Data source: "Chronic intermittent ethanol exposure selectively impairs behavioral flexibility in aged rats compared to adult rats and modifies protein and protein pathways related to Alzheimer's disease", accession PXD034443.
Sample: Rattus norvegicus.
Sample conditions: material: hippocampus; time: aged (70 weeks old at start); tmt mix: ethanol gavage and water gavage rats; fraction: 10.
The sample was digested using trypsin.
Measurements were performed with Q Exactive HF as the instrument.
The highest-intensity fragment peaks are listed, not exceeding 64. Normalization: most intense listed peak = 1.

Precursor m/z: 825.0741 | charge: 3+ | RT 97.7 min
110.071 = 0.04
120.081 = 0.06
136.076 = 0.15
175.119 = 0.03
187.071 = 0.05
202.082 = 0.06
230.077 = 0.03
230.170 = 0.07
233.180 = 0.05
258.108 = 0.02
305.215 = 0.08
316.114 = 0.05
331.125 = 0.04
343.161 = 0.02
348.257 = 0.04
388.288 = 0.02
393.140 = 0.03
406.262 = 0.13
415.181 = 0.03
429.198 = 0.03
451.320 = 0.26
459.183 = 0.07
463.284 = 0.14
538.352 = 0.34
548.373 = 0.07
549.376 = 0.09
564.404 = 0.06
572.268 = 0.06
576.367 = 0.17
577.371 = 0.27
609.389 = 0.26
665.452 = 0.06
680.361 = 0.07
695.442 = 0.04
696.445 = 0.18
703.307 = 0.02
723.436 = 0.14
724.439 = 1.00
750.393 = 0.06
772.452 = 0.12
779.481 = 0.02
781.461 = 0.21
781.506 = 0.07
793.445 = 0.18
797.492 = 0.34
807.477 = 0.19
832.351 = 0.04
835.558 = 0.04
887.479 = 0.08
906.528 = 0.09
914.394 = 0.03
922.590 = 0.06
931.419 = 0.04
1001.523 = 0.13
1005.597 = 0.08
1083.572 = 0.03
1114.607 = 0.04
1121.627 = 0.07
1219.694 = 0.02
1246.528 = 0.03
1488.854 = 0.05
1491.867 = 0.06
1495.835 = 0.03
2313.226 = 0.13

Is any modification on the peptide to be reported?
The answer is yes: a TMTpro tag on K19.

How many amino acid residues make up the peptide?
It has 19 residues.

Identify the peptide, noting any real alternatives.
NSEQIMEVGEELINDYASK[+304.2071] 0.99

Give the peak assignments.
136.076	imm. Y
202.082	b2
305.215	intact tag
316.114	int(GEE)
331.125	b3
343.161	int(IND)
393.140	int(NDY)
415.181	int(EVGE)
429.198	int(GEEL)
451.320	y1
459.183	b4
538.352	y2
572.268	b5
609.389	y3
703.307	b6
772.452	y4
832.351	b7
887.479	y5
914.394	b8-NH3
931.419	b8
1001.523	y6
1114.607	y7
1246.528	b11

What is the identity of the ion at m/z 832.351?
That's b7 at m/z 832.351, in other words the first 7 residues (NSEQIME), charge 1+.

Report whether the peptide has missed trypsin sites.
There are none.

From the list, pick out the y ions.
y1, y2, y3, y4, y5, y6 and y7.

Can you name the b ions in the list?
b2, b3, b4, b5, b6, b7, b8 and b11.